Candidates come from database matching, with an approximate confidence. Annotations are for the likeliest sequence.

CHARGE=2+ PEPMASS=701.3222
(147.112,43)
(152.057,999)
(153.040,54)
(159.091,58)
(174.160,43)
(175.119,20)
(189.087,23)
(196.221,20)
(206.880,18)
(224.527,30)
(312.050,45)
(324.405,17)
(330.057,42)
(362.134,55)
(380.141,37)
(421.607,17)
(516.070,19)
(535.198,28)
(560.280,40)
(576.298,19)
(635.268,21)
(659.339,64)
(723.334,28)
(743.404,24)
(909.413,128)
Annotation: 147.112 -> y1+ | 576.298 -> y5+ | 723.334 -> y6+ | 909.413 -> y7+ | 380.141 -> b3+ | 659.339 -> y6-CH4SO+ | 362.134 -> b3-H2O+ | 189.087 -> a2+ | 535.198 -> internal-WM[Oxidation]SN | 159.091 -> immonium W
Proposed peptide: DTYLWM[Oxidation]SNVEK - 99%
Elemental formula: C62H92N14O21S; Mass error: +1.2 ppm; Matched intensity: 26%; Backbone bonds with an ion: 5 of 10; Organism: Caenorhabditis elegans; Residues whose order the peaks leave open: D1-Y3, S7-E10

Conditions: The sample originates from Caenorhabditis elegans. The sample: material: whole worm lysate, RNA bait pulldown; time: gravid adult; medium: NGM plates with E. coli HB101. Proteins were cut into peptides with trypsin. Source instrument: Q Exactive. Charge deconvolution was applied to those fragments whose charge was readable.